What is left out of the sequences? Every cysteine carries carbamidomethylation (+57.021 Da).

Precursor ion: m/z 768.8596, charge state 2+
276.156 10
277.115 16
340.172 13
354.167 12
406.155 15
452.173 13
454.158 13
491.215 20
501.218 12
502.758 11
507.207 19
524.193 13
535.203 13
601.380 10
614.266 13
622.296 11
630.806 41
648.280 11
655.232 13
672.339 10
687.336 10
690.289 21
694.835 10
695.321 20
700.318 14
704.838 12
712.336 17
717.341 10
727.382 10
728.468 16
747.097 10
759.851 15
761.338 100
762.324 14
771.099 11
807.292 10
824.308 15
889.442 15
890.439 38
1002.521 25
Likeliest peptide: FEEEIKAEQEER (confident)
Modified residues: none; Chemical formula: C65H101N17O26; Precursor error: -3.7 ppm; Protein's organism: Homo sapiens
Peak labels: 277.115 -> b2 | 406.155 -> b3 | 501.218 -> int EEEI | 507.207 -> a4 | 535.203 -> b4 | 622.296 -> y10-NH3(2+) | 630.806 -> y10(2+) | 648.280 -> b5 | 690.289 -> y5 | 695.321 -> y11(2+) | 759.851 -> precursor-H2O(2+) | 761.338 -> y6 | 889.442 -> y7 | 1002.521 -> y8

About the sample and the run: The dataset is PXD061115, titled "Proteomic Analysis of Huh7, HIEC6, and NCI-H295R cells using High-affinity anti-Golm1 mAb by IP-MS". The biological source of the sample is Homo sapiens. Peptides were produced with trypsin as the protease. Instrument: Bruker Daltonics timsTOF series.